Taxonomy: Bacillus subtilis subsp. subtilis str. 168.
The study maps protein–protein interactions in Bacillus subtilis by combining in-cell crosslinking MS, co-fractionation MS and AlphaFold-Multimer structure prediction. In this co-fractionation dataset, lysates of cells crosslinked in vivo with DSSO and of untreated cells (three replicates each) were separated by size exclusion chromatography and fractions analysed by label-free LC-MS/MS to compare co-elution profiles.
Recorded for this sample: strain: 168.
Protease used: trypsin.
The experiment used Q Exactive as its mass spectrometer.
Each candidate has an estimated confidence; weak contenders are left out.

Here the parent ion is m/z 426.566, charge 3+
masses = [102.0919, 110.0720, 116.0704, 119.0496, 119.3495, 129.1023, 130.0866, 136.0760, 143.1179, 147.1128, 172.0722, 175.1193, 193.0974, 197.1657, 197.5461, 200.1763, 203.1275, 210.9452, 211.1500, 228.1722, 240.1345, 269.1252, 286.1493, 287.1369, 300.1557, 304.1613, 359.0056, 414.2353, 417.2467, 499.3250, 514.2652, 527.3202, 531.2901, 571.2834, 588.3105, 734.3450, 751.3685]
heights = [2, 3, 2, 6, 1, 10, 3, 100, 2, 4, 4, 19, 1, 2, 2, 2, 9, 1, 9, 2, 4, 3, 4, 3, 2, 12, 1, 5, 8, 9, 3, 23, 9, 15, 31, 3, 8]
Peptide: KVEGIYGNIER
Chance of being right: 99%
Runners-up: n/a
Modifications: none | Elemental formula: C56H92N16O18 | Backbone bonds with an ion: 8 of 10 | Source protein: Leucine dehydrogenase (yqiT, P54531) | Location: 309-319 | Protein's organism: Bacillus subtilis | Measured neutral mass: 1276.676 Da
Assignments: imm Y = 136.0760, internal GN = 172.0722, y1 = 175.1193, a2 = 200.1763, b2 = 228.1722, y2-H2O = 286.1493, y2-NH3 = 287.1369, internal EGI = 300.1557, y2 = 304.1613, b4 = 414.2353, y3 = 417.2467, a5 = 499.3250, y4-NH3 = 514.2652, b5 = 527.3202, y4 = 531.2901, y5-NH3 = 571.2834, y5 = 588.3105, y6-NH3 = 734.3450, y6 = 751.3685